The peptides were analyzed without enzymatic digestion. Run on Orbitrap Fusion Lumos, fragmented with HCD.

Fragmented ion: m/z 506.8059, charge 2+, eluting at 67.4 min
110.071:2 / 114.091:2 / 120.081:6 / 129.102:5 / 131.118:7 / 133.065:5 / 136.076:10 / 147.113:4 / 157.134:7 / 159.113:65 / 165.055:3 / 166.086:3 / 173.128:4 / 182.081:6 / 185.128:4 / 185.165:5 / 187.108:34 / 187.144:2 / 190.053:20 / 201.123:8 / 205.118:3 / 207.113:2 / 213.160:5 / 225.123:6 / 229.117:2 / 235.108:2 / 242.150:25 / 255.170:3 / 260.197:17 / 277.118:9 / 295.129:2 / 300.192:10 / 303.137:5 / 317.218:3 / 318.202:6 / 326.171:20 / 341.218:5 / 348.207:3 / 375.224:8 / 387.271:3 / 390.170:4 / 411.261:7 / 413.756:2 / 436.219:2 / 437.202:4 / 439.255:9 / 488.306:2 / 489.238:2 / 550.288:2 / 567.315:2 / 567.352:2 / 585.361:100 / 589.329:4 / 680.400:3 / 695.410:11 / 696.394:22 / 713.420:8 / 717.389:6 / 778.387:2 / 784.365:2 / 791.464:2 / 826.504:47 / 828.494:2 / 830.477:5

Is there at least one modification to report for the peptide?
No, nothing to report.

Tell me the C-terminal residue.
Lysine, i.e. K.

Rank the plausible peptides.
* SVLQPLDIK 99%

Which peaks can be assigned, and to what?
129.10 (y1-H2O) | 147.11 (y1) | 159.11 (a2) | 185.17 (VL-CO internal) | 187.11 (b2) | 201.12 (LD-CO internal) | 213.16 (VL internal) | 229.12 (LD internal) | 242.15 (LQ internal) | 260.20 (y2) | 300.19 (b3) | 326.17 (PLD internal) | 341.22 (VLQ internal) | 348.21 (y6-H2O(2+)) | 375.22 (y3) | 413.76 (y7(2+)) | 439.26 (PLDI internal) | 488.31 (y4) | 567.35 (y5-H2O) | 585.36 (y5) | 695.41 (y6-H2O) | 696.39 (y6-NH3) | 713.42 (y6) | 826.50 (y7)
Likely co-fragmented peptide: ALLQSDVRL, 2+, precursor 507.80. Ions: 185.13 (b2) | 387.27 (y3) | 589.33 (y5) | 717.39 (y6) | 830.48 (y7)